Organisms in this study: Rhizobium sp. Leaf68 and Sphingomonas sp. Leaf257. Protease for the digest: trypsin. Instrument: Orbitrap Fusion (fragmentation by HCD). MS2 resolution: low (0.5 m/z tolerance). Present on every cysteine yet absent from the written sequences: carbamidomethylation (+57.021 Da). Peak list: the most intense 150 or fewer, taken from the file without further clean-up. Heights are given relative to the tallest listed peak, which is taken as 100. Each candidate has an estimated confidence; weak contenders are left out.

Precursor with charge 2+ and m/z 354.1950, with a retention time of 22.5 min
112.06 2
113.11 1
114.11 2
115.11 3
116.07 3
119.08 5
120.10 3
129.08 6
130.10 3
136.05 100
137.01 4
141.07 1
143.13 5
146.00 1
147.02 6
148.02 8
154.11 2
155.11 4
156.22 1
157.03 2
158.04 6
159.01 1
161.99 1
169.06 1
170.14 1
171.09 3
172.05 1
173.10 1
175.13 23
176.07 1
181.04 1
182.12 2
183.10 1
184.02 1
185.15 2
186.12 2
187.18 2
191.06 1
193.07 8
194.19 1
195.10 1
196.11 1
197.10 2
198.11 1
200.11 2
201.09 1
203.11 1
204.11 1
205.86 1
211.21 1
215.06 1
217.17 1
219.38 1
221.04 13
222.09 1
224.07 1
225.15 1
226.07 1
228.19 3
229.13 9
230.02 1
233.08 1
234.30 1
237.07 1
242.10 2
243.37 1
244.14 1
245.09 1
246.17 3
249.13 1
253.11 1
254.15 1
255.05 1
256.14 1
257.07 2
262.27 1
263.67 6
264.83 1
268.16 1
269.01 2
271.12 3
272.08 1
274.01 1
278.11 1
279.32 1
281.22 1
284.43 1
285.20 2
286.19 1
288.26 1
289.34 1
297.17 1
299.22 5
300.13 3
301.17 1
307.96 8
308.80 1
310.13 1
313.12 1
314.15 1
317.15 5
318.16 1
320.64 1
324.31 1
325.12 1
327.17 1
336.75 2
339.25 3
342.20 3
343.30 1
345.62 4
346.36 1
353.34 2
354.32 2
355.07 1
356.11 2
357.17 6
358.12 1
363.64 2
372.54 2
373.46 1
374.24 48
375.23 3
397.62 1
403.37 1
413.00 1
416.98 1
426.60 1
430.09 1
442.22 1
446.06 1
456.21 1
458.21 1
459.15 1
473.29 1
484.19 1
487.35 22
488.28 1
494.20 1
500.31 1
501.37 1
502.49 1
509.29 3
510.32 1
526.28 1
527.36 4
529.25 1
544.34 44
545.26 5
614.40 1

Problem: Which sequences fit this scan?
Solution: YGLGAAR 99%

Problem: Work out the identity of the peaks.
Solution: y(4) at 374.24, y(6) at 544.34, y(1) at 175.13, y(5) at 487.35, b(2) at 221.04, y(2)-NH3 at 229.13, a(2) at 193.07, y(4)-NH3 at 357.17, y(6) 13C at 545.26, y(3)-H2O at 299.22, y(6)-NH3 at 527.36, y(2)-H2O at 228.19, y(4) 13C at 375.23, y(2) at 246.17, y(5) 13C at 488.28, y(4)-NH3 13C at 358.12

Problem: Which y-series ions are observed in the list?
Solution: y1, y2, y4, y5 and y6.

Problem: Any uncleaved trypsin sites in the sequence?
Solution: Count: 0.